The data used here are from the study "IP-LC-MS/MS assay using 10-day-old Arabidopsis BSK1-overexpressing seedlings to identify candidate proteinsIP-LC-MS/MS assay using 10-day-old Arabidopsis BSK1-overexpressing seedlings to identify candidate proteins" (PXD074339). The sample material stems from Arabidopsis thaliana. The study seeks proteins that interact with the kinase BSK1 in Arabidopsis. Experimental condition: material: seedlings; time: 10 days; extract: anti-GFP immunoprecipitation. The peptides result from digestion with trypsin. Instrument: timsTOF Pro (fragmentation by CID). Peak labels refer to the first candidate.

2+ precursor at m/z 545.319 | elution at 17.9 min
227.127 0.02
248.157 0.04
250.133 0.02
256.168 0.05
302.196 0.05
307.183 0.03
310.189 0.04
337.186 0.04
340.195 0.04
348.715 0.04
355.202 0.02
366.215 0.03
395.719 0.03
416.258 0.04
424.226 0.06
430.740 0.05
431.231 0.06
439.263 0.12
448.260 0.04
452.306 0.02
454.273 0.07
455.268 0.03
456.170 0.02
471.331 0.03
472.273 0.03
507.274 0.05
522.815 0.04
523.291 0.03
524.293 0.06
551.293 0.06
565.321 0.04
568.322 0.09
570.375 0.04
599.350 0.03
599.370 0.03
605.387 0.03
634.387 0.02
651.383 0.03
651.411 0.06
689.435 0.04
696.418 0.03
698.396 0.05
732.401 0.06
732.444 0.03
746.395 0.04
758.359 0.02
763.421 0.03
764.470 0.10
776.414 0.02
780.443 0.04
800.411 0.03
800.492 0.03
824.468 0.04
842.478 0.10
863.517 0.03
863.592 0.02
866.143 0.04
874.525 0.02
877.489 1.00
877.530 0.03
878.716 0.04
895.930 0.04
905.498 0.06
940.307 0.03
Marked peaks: y_3 +NKY (424.226); y_4 +V (523.291); y_5 +K (651.383); y_6 +E (780.443); y_7 +P (877.489); b_4 (439.263); y_7-NH3²⁺ (430.740); b_7-NH3 (763.421); internal PEK (355.202); internal VPEK (454.273); internal PEKVNK (696.418)
What it could be:
#1 LVPEKVNKY (confidence 90%)
Modified residues: none
Elemental formula: C51H84N12O14
Explained intensity: 41%
Bond coverage: 5 of 8
Precursor neutral mass: 1088.623 Da